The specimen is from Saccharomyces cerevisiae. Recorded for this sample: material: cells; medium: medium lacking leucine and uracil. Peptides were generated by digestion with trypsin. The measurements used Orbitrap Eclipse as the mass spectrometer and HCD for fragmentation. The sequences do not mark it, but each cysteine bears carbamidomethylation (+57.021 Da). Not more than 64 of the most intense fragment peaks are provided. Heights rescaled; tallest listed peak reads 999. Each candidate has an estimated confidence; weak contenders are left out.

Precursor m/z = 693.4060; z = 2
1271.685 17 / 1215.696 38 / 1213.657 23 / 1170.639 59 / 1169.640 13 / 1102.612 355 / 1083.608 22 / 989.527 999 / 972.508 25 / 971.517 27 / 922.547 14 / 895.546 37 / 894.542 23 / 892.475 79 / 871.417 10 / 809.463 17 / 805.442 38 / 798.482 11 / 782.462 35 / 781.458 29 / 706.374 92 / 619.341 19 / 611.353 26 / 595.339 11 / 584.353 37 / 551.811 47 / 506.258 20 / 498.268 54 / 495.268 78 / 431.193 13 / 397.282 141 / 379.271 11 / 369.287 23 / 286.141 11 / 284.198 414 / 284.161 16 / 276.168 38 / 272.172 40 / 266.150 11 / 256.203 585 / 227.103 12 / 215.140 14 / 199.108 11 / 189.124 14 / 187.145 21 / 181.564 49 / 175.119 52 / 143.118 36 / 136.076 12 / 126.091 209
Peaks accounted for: 175.119 = y1; 276.168 = y2; 506.258 = y4; 619.341 = y5; 706.374 = y6; 805.442 = y7; 892.475 = y8; 989.527 = y9; 495.268 = y9²⁺; 1102.612 = y10; 551.811 = y10²⁺; 1215.696 = y11; 284.198 = b2; 397.282 = b3; 971.517 = y9-H2O; 972.508 = y9-NH3; 379.271 = b3-H2O; 143.118 = a1; 256.203 = a2; 369.287 = a3; 187.145 = internal-LT-CO; 215.140 = internal-LT; 266.150 = internal-PSV-H2O; 284.161 = internal-PSV; 126.091 = imm K(ac)-NH3
Proposed sequence: K(ac)ILPSVSLTETR (0.99)
Modified residues: acetylation on K1; Elemental formula: C61H108N16O20; Explained intensity: 85%; Bond coverage: 10 of 11; Neutral mass: 1384.797 Da